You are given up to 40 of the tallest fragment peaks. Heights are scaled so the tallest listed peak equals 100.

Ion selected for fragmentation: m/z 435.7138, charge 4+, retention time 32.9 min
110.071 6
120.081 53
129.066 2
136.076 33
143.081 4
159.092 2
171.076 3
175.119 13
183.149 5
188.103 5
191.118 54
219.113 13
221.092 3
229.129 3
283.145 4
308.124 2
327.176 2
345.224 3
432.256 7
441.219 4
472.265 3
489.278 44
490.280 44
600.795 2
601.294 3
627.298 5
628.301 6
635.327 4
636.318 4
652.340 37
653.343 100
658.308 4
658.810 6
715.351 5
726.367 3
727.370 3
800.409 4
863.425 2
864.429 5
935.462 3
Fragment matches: 110.071 = immonium H, 159.092 = immonium W, 175.119 = y(1)+, 188.103 = a(2)+, 441.219 = y(3)+, 627.298 = y(4)+, 726.367 = y(5)+, 863.425 = y(6)+
Proposed sequence: NTPLDAGHAHVWHER (confidence 0.90)
Modifications: none
Elemental formula: C76H110N26O22
Calculated mass: 1738.8288 Da
Error: -1.6 ppm
Share of listed intensity explained: 8%
Cleavages seen: 5 of 14
Residues whose order the peaks leave open: N1-A9, H13-E14

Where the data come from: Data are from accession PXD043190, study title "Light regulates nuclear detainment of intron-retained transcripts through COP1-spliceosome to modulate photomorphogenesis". The sample was obtained from Arabidopsis thaliana. Conditions of this sample: genotype: DCS3 overexpression (HA tag); treatment: immunoprecipitation bait DCS3 (HA tag). Digestion was done with trypsin. Setup: Orbitrap Fusion, HCD.